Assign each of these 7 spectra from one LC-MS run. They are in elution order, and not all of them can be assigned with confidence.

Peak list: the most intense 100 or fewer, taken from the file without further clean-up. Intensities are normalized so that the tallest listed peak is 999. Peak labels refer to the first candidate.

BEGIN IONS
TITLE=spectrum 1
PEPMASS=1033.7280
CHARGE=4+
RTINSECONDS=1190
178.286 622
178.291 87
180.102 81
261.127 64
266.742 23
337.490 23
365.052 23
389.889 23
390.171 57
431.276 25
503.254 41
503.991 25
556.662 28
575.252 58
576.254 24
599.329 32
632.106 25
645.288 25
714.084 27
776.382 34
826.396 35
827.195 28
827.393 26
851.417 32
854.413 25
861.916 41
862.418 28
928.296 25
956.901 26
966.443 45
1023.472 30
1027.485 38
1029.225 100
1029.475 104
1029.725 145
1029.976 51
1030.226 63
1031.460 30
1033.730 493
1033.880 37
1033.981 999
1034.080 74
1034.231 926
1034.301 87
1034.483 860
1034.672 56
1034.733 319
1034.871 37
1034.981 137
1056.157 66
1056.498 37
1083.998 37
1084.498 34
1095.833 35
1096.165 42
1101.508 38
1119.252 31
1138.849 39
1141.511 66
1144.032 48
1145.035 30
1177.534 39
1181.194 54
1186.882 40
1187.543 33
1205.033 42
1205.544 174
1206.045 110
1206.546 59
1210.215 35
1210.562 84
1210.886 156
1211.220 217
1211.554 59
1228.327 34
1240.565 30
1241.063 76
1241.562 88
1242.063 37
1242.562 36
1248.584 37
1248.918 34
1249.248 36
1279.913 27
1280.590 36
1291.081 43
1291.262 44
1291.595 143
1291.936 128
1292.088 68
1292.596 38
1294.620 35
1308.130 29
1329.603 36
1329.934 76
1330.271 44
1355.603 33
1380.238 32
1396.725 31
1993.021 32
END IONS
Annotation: 1033.98 p(4+) M+1, 1034.23 p(4+) M+2, 1034.48 p(4+) M+3, 1033.73 p(4+), 1205.54 y23(2+), 1029.73 p-NH3(4+) M+1, 1291.60 y25(2+), 1206.05 y23(2+) M+1, 1029.48 p-NH3(4+), 1029.23 p-H2O(4+), 1241.56 y24(2+) M+1, 1241.06 y24(2+), 1292.09 y25(2+) M+1, 1141.51 y21(2+), 1056.16 b30(3+), 261.13 b2, 1030.23 p-NH3(4+) M+3, 1206.55 y23(2+) M+2, 390.17 b3, 1029.98 p-NH3(4+) M+2, 966.44 y8, 1291.26 y36(3+), 861.92 b15(2+), 503.25 b4, 1186.88 y33(3+), 1292.60 y25(2+) M+2, 1101.51 y31(3+), 1242.06 y24(2+) M+2, 1084.00 y20(2+), 1056.50 b30(3+) M+1, 1242.56 y24(2+) M+3, 1210.22 b34(3+), 1294.62 b11, 826.40 b14(2+), 1084.50 y20(2+) M+1, 1355.60 y26(2+), 851.42 y7, 862.42 b15(2+) M+1
Shortlist:
#1 LM[Oxidation]EIAQQQHAQQQTAGADASANN[Deamidated]AKDDDVVDAEFEEVK | 40%
#2 LM[Oxidation]EIAQQQHAQQQTAGADASAN[Deamidated]NAKDDDVVDAEFEEVK | 35%

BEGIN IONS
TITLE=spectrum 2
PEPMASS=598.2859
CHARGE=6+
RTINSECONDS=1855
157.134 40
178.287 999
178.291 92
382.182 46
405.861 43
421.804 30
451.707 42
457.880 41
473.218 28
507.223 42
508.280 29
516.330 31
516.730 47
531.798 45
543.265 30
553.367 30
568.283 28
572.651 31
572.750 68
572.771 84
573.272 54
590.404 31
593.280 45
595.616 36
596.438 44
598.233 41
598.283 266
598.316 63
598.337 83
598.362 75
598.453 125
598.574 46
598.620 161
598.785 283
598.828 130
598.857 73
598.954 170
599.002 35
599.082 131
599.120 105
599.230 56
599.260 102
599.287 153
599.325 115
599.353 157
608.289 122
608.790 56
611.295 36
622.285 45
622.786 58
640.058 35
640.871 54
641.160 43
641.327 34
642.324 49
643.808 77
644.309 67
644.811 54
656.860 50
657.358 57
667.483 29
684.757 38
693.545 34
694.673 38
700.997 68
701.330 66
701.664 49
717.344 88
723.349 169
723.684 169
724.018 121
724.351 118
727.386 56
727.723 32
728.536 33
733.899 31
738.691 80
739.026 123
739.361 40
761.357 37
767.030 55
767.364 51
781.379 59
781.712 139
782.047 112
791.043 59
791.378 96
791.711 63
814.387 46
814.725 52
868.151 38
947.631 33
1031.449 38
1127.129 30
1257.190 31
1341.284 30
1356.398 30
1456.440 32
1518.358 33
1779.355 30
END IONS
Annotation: 598.28 p(6+), 723.68 b18(3+) M+1, 723.35 b18(3+), 781.71 y21(3+) M+1, 739.03 y20(3+) M+1, 608.29 y11(2+), 724.02 b18(3+) M+2, 724.35 b18(3+) M+3, 782.05 y21(3+) M+2, 572.77 y10(2+), 738.69 y20(3+), 643.81 y12(2+), 572.75 b9(2+), 701.00 y19(3+), 644.31 y12(2+) M+1, 701.33 y19(3+) M+1, 781.38 y21(3+), 622.79 b10(2+) M+1, 608.79 y11(2+) M+1, 767.03 b19(3+), 644.81 y12(2+) M+2, 573.27 y10(2+) M+1, 814.73 b21(3+) M+1, 767.36 b19(3+) M+1, 642.32 y6, 701.66 y19(3+) M+2, 382.18 y10(3+), 814.39 b21(3+), 622.29 b10(2+), 405.86 y11(3+), 457.88 b11(3+), 739.36 y20(3+) M+2, 1031.45 y9, 473.22 y13(3+)
Shortlist:
#1 M[Oxidation]HQFDKVE[Dehydrated]MVQIVRPEDSMAALEEMTGHAEK | 20%
#2 M[Oxidation]HQFD[Dehydrated]KVEMVQIVRPEDSMAALEEMTGHAEK | 15%
#3 MHQFDKVE[Dehydrated]M[Oxidation]VQIVRPEDSMAALEEMTGHAEK | 5%

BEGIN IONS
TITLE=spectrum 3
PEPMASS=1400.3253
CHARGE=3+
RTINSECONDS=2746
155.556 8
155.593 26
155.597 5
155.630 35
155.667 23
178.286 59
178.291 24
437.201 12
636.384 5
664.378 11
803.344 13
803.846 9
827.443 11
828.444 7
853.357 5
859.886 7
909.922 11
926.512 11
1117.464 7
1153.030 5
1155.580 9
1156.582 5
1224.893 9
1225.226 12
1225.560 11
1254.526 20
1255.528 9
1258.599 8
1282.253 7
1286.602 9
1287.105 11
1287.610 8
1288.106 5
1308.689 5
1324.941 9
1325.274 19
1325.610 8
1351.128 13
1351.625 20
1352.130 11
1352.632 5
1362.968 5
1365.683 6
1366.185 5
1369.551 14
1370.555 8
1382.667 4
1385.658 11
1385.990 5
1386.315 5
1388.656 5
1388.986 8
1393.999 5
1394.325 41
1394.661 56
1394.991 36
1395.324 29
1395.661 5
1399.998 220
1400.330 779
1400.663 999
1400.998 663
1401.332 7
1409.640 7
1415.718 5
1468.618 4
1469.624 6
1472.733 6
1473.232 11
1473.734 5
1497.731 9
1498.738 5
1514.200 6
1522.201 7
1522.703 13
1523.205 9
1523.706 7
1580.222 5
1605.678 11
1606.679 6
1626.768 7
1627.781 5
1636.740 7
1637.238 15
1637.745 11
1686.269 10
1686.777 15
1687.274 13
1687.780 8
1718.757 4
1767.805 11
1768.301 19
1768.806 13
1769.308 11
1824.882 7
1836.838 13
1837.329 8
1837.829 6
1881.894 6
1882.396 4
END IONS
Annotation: 1400.66 p(3+) M+2, 1400.33 p(3+) M+1, 1401.00 p(3+) M+3, 1400.00 p(3+), 1394.66 p-NH3(3+) M+1, 1394.33 p-NH3(3+), 1394.99 p-NH3(3+) M+2, 1395.32 p-NH3(3+) M+3, 1351.63 y23(2+) M+1, 1254.53 y10, 1768.30 y30(2+) M+1, 1686.78 y29(2+) M+1, 1637.24 y28(2+) M+1, 1369.55 y11, 803.34 y13(2+), 1522.70 y26(2+) M+1, 1687.27 y29(2+) M+2, 1768.81 y30(2+) M+2, 1351.13 y23(2+), 437.20 y3, 1767.81 y30(2+), 1287.11 y22(2+) M+1, 1352.13 y23(2+) M+2, 1637.75 y28(2+) M+2, 1473.23 b27(2+) M+1, 827.44 b8, 926.51 b9, 664.38 b7, 1769.31 y30(2+) M+3, 1605.68 y13, 1686.27 y29(2+), 1523.21 y26(2+) M+2, 1497.73 b14, 1155.58 b11, 1255.53 y10 M+1, 1286.60 y22(2+), 803.85 y13(2+) M+1, 1370.56 y11 M+1, 1287.61 y22(2+) M+2, 1687.78 y29(2+) M+3, 1117.46 y9, 1523.71 y26(2+) M+3, 1636.74 y28(2+), 859.89 y14(2+), 1522.20 y26(2+), 1626.77 b15, 828.44 b8 M+1, 1606.68 y13 M+1, 1472.73 b27(2+), 1469.62 y12 M+1, 1365.68 b25(2+), 1627.78 b15 M+1, 1473.73 b27(2+) M+2, 1498.74 b14 M+1, 853.36 y7, 1366.19 b25(2+) M+1, 1156.58 b11 M+1, 1352.63 y23(2+) M+3, 1153.03 y19(2+), 1394.00 p-H2O(3+), 636.38 a7, 1288.11 y22(2+) M+3, 1718.76 y14, 1468.62 y12
Shortlist:
#1 IIGATAHYVNDNLDEGPIIMQDVIHVDHTYTAEDMMR picked at isotope +1 | 90%
Protein match: Formyltetrahydrofolate deformylase (purU, P37051)

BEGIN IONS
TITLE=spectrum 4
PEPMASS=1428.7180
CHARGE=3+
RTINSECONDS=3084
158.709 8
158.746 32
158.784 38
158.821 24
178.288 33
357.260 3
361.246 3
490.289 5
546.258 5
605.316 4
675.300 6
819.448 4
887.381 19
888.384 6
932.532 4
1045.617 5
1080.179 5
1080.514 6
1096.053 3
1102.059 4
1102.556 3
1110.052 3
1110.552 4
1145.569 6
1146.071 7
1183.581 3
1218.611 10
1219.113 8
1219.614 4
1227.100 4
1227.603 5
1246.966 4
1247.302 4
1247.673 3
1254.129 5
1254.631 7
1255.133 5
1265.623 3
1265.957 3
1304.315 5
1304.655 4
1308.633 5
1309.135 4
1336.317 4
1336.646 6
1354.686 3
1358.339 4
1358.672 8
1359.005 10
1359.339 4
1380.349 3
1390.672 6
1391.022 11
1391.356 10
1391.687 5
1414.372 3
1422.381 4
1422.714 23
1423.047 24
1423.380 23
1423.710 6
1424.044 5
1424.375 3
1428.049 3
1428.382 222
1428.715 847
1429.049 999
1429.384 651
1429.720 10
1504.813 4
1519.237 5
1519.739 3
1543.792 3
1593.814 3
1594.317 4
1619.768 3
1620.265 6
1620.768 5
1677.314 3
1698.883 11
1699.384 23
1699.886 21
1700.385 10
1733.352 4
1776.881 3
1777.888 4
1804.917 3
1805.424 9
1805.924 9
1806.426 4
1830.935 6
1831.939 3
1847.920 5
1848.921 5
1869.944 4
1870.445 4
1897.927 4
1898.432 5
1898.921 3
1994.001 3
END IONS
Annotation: 1429.05 p(3+) M+2, 1428.72 p(3+) M+1, 1429.38 p(3+) M+3, 1428.38 p(3+), 1423.05 p-NH3(3+) M+1, 1423.38 p-NH3(3+) M+2, 1422.71 p-NH3(3+), 1699.38 y30(2+) M+1, 1699.89 y30(2+) M+2, 887.38 b8, 1698.88 y30(2+), 1700.39 y30(2+) M+3, 1359.01 y36(3+) M+2, 1218.61 y21(2+), 1805.92 y32(2+) M+2, 1805.42 y32(2+) M+1, 1219.11 y21(2+) M+1, 1358.67 y36(3+) M+1, 1254.63 y22(2+) M+1, 1146.07 b21(2+) M+1, 1620.27 b29(2+) M+1, 888.38 b8 M+1, 675.30 b6, 1423.71 p-NH3(3+) M+3, 1145.57 b21(2+), 1830.94 y16, 490.29 y4, 1227.60 b22(2+) M+1, 546.26 b5, 1847.92 b17, 1308.63 b23(2+), 1255.13 y22(2+) M+2, 1045.62 y9, 1848.92 b17 M+1, 1620.77 b29(2+) M+2, 1254.13 y22(2+), 1110.55 b20(2+) M+1, 1422.38 p-H2O(3+), 932.53 y8, 1309.14 b23(2+) M+1, 1594.32 y28(2+) M+1, 819.45 y7, 605.32 y5, 1777.89 b16 M+1, 1219.61 y21(2+) M+2, 1227.10 b22(2+), 1358.34 y36(3+), 1359.34 y36(3+) M+3, 1504.81 y14, 1806.43 y32(2+) M+3, 361.25 y3, 1619.77 b29(2+), 1831.94 y16 M+1, 1776.88 b16, 1110.05 b20(2+), 1804.92 y32(2+), 1247.67 y11, 1994.00 y17, 1593.81 y28(2+)
Shortlist:
#1 LPYGDEPDPITHLQTVAPHHAYYYSGISDILTLDETIK picked at isotope +1 | 99%
Protein match: Uncharacterized protein YjjI (yjjI, P37342)

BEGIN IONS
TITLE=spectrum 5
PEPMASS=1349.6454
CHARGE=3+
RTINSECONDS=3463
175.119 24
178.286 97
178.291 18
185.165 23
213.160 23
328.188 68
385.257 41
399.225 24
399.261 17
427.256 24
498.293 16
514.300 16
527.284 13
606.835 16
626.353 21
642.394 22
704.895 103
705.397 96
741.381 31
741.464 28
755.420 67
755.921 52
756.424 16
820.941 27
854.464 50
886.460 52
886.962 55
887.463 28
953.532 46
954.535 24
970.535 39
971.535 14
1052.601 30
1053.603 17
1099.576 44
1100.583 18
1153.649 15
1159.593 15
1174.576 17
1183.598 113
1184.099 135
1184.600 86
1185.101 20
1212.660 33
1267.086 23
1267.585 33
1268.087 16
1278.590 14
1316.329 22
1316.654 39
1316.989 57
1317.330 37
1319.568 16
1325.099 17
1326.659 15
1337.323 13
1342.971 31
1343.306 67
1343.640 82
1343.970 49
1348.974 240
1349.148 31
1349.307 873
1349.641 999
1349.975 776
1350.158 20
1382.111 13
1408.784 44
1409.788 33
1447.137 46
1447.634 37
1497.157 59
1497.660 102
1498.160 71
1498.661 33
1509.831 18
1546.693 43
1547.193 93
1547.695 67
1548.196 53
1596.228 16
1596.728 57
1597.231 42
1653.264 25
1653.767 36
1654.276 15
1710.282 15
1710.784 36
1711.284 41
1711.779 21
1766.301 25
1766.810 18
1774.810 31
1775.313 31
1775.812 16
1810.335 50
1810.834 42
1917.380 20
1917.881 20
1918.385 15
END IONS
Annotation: 1349.64 p(3+) M+1, 1349.31 p(3+), 1349.98 p(3+) M+2, 1497.66 y24(2+) M+1, 1547.19 y25(2+) M+1, 1498.16 y24(2+) M+2, 1547.70 y25(2+) M+2, 1497.16 y24(2+), 1596.73 y26(2+) M+1, 1548.20 y25(2+) M+3, 1546.69 y25(2+), 1597.23 y26(2+) M+2, 1710.78 y13, 1498.66 y24(2+) M+3, 175.12 y1, 1711.78 y13 M+1, 1596.23 y26(2+), 527.28 b10(2+)
Shortlist:
#1 AGQVSFKHVVTFNM[Oxidation]DEYVGLPKEHPESYYSFMHR picked at isotope +1 | 40%
#2 AGQVSFKHVVTFNMDEYVGLPKEHPESYYSFM[Oxidation]HR picked at isotope +1 | 15%

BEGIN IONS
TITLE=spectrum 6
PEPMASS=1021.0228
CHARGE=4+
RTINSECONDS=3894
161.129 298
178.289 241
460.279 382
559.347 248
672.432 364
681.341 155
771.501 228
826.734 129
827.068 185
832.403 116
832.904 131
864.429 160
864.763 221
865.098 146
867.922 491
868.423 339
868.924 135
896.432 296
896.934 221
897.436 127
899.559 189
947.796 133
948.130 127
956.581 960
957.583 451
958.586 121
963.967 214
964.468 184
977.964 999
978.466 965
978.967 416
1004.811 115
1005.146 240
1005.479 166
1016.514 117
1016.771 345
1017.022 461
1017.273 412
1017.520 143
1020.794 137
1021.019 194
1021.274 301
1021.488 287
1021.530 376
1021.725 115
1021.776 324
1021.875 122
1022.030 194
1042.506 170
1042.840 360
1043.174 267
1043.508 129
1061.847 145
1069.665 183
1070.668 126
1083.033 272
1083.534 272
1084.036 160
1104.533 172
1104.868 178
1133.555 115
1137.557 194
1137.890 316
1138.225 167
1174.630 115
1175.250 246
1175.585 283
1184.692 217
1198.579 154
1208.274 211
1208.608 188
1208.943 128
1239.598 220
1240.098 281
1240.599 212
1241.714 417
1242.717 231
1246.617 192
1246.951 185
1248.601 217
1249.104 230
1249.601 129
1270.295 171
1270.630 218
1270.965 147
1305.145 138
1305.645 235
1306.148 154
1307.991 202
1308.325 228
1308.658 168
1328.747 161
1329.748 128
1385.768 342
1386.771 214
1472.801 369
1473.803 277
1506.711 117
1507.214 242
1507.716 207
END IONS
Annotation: no assignments
Shortlist: no confident match

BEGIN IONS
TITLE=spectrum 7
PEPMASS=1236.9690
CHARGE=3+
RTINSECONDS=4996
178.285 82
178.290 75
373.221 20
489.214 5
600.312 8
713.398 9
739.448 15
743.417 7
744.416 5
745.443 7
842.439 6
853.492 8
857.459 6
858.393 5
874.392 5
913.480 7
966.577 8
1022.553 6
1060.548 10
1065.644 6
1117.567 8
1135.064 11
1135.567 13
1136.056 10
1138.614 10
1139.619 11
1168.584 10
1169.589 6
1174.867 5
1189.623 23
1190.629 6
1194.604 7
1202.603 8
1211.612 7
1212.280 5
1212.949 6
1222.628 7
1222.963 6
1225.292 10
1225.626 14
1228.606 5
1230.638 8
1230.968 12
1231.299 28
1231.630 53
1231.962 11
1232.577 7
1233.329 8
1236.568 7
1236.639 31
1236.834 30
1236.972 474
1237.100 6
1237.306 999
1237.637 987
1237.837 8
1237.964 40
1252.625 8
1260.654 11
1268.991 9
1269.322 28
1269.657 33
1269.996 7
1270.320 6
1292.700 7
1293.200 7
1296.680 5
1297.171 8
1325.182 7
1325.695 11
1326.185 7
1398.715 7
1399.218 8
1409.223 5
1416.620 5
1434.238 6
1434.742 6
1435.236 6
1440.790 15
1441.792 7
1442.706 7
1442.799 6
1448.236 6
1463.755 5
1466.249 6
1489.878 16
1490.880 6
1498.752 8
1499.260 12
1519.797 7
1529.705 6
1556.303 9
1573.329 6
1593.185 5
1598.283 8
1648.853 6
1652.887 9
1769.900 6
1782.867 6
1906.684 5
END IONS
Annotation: 1237.31 p(3+) M+1, 1237.64 p(3+) M+2, 1236.97 p(3+), 1237.96 p(3+) M+3, 1189.62 y11, 1440.79 b14, 1135.57 y22(2+) M+1, 1499.26 y29(2+) M+1, 1135.06 y22(2+), 1260.65 y12, 1060.55 b10, 1168.58 b23(2+), 713.40 b7, 1297.17 y25(2+) M+1, 600.31 b6, 1498.75 y29(2+), 1399.22 y27(2+) M+1, 1117.57 b11, 1441.79 b14 M+1, 1398.72 y27(2+), 1325.18 y26(2+), 913.48 b9, 1442.80 b14 M+2, 1434.74 y28(2+) M+1, 1573.33 b31(2+), 1434.24 y28(2+), 1190.63 y11 M+1, 842.44 b8, 1466.25 b29(2+), 1782.87 y18, 1435.24 y28(2+) M+2, 1296.68 y25(2+)
Shortlist:
#1 KASQNAIEAFGPLLPEFLGGSADLAPSNLTLWSGSK + a sodium ion in place of a proton (+21.982 Da) (site open) | 40%

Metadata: organism=Escherichia coli. Sample conditions: fraction: peptide SEC fraction 5. enzyme=trypsin. Fragmentation by HCD; spectra measured on Orbitrap Fusion Lumos.